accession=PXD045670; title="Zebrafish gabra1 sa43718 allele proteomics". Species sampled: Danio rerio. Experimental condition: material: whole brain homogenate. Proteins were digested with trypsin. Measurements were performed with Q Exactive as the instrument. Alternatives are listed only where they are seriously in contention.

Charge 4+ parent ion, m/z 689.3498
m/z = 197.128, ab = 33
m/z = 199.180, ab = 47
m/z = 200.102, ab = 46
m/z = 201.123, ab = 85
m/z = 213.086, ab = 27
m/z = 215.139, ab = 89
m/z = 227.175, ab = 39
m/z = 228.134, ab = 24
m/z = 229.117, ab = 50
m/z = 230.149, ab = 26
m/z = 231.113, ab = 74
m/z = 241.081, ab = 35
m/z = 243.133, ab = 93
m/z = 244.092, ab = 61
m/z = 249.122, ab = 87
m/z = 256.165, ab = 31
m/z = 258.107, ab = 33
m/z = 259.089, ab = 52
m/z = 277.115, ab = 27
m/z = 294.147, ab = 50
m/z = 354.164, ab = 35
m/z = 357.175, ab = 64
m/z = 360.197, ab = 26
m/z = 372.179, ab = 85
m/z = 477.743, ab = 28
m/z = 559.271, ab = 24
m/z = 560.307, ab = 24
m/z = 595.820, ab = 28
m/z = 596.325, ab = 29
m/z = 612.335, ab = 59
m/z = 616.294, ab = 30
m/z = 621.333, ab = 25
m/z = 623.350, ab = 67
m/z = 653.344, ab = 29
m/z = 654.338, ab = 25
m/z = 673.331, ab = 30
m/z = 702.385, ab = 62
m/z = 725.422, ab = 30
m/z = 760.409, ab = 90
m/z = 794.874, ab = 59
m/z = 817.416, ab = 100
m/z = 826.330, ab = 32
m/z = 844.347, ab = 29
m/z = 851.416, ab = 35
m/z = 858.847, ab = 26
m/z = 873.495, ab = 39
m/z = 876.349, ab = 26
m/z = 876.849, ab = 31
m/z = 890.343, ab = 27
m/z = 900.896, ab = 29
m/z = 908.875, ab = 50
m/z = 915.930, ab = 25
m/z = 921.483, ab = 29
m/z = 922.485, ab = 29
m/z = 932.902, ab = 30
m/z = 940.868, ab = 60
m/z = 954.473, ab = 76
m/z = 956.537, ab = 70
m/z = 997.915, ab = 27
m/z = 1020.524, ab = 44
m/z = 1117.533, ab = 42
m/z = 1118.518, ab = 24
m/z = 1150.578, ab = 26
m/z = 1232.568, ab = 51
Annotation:
ion	m/z
a_2+	201.123
b_2+	229.117
internal-IAA	256.165
internal-DAA	258.107
b_3+	357.175
y_3+	360.197
y_9++	477.743
y_10++	559.271
y_5+	560.307
b_6+	612.335
y_12++	673.331
y_7+	702.385
b_7+	725.422
y_14++	794.874
y_8+	817.416
y_15++	851.416
y_16++	915.930
y_9+	954.473
y_10+	1117.533
y_11+	1232.568
Peptide call: VEQIAAIAQELNELDYHDAATVNAR
Probability: 0.99
Other contenders: none found
Monoisotopic mass: 2753.3620 Da; Error: +2.9 ppm; Intensity explained: 33%; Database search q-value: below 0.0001; Protein match: Actinin alpha 3b (actn3b, Q8AX99); Location: 462-486; Neutral mass: 2753.370 Da; Order taken from the database: V1-E2, I4-A6, A8-Q9, N12-E13, T21-V22, N23-R25